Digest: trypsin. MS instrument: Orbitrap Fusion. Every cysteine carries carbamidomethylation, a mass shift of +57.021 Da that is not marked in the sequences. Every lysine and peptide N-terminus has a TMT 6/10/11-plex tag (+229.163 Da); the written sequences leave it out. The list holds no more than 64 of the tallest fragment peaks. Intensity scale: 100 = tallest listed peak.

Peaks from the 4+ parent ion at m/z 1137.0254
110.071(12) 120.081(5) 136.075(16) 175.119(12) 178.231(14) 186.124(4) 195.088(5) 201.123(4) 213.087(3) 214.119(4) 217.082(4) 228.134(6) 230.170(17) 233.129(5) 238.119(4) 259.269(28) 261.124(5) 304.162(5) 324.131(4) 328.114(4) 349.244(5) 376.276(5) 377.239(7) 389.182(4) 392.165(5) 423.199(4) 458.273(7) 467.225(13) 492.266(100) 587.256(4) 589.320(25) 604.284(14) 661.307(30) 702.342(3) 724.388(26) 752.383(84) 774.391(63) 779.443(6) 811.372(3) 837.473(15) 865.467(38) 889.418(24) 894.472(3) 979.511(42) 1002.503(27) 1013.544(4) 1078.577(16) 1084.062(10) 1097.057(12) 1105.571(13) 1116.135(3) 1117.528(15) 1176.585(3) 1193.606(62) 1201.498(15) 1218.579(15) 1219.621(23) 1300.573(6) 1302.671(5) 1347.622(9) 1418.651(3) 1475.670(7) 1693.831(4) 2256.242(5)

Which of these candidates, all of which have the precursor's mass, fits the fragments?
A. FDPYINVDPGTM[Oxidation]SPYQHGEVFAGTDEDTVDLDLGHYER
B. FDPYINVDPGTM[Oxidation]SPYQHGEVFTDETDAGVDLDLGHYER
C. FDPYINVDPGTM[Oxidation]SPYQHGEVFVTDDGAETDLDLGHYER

(C)

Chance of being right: 0.98
Fragment assignments: {"Imm-H": 110.071, "Imm-F": 120.081, "Imm-Y": 136.075, "y1": 175.119, "internal-NV-CO": 186.124, "internal-HG": 195.088, "internal-VT": 201.123, "internal-DP": 213.087, "internal-NV": 214.119, "internal-TD": 217.082, "internal-IN": 228.134, "cleaved tag": 230.170, "internal-PY-CO": 233.129, "internal-PY": 261.124, "y2": 304.162, "internal-HGE": 324.131, "a1": 349.244, "b1": 377.239, "internal-PYQ": 389.182, "internal-HGEV": 423.199, "y3": 467.225, "b2": 492.266, "y4-NH3": 587.256, "b3": 589.320, "y4": 604.284, "y5": 661.307, "internal-PYINVD": 702.342, "a4": 724.388, "b4": 752.383, "y6": 774.391, "a5": 837.473, "b5": 865.467, "y7": 889.418, "b6": 979.511, "y8": 1002.503, "b7": 1078.577, "y9": 1117.528, "b8-NH3": 1176.585, "b8": 1193.606, "y10": 1218.579, "y11": 1347.622, "y12": 1418.651, "y13": 1475.670}